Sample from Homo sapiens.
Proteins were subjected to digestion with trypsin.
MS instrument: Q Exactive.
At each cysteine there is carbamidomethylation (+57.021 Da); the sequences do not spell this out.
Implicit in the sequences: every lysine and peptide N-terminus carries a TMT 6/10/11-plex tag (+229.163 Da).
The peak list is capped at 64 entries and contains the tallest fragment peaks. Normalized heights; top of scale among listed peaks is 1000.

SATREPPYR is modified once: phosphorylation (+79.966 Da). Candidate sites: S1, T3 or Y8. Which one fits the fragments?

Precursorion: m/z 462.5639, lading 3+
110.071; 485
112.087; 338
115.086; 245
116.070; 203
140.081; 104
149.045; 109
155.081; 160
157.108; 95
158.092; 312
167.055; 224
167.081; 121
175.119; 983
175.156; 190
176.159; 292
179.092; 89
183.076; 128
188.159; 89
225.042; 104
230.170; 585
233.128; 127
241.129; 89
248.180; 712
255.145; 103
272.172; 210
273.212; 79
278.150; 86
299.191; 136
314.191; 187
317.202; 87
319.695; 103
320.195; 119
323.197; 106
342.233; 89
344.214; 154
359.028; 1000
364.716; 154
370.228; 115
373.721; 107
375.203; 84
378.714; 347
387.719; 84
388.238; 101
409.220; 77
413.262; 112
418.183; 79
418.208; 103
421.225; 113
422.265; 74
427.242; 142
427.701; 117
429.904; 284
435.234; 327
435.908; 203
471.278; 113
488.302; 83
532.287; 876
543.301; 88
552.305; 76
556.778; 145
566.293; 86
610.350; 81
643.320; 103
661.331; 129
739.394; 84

The ions b(1)+ at 317.202 and b(2)+ at 388.238 fit T3 and not S1. A modification at T3 accounts for y(3)+ at 435.234, y(4)+ at 532.287 and y(5)+ at 661.331, whereas one at Y8 does not. Site: T3. Peptide: SAT[Phospho]REPPYR.

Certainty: highly likely, 95%
Peak labels:
175.119  y(1)+
532.287  y(4)+
230.170  whole tag
378.714  b(5)-H3PO4++
112.087  immonium R-NH3
435.234  y(3)+
158.092  y(1)-NH3+
429.904  precursor-H3PO4+++
314.191  b(4)-H3PO4++
427.242  b(6)-H3PO4++
661.331  y(5)+
427.701  b(5)++
370.228  b(2)-H2O+
471.278  b(3)-H3PO4+
418.208  y(3)-NH3+
643.320  y(5)-H2O+
388.238  b(2)+
157.108  y(1)-H2O+
317.202  b(1)+
409.220  y(6)++